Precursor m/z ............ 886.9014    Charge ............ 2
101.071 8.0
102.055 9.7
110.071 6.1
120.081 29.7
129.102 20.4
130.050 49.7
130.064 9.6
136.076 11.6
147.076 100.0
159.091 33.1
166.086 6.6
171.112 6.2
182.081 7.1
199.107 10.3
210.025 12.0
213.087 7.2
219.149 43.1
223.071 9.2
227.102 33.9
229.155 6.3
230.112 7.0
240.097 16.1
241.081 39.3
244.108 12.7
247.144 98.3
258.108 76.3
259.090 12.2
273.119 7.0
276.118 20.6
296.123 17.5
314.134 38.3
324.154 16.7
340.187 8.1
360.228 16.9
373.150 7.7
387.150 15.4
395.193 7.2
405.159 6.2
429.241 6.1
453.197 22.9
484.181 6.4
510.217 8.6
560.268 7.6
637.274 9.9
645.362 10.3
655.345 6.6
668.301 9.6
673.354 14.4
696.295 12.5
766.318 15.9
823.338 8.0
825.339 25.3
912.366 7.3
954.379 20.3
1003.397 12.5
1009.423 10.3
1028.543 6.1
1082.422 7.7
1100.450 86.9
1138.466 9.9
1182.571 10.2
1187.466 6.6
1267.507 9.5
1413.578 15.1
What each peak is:
mz,ion
147.076,y1 +Q
276.118,y2 +E
405.159,y3 +E
1003.397,y8
1100.450,y9 +P
1413.578,y12 +PES
247.144,b2 +VF
360.228,b3 +L
673.354,b6 +PES
1182.571,b11
130.050,y1-NH3
258.108,y2-H2O
259.090,y2-NH3
387.150,y3-H2O
655.345,b6-H2O
219.149,a2
645.362,a6
199.107,internal-PE-CO
227.102,internal-PE
244.108,internal-GW
296.123,internal-PES-H2O
314.134,internal-PES
324.154,internal-PPE
340.187,internal-LPE
373.150,internal-EGW
453.197,internal-PPEE
510.217,internal-PPEEG
696.295,internal-PPEEGW
101.071,imm. Q
102.055,imm. E
120.081,imm. F
159.091,imm. W
Match: VFLPESPPEEGWEEQ
Assignment confidence: confident
Chemical formula: C81H113N17O28 | Calculated mass: 1771.7941 Da | Mass error: -3.3 ppm | Intensity explained: 71% | Protein: ATP-dependent 6-phosphofructokinase, platelet type (PFKP, Q01813) | Location: 237-251 | Precursor neutral mass: 1771.788 Da | Termini: one end was not made by the enzyme | Stretches of unproven order: V1-F2, P4-S6, P8-G11

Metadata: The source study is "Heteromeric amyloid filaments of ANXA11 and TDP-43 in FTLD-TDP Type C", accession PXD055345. The sample analysed here came from Homo sapiens. Sample details: material: prefrontal cortex, sarkosyl-insoluble filament extract; clinical group: FTLD-TDP type C; extract: sarkosyl-insoluble, chymotrypsin digest; fraction: 2. Proteins were cut into peptides with chymotrypsin. The mass spectrometer used was Q Exactive Plus, with HCD as the fragmentation method.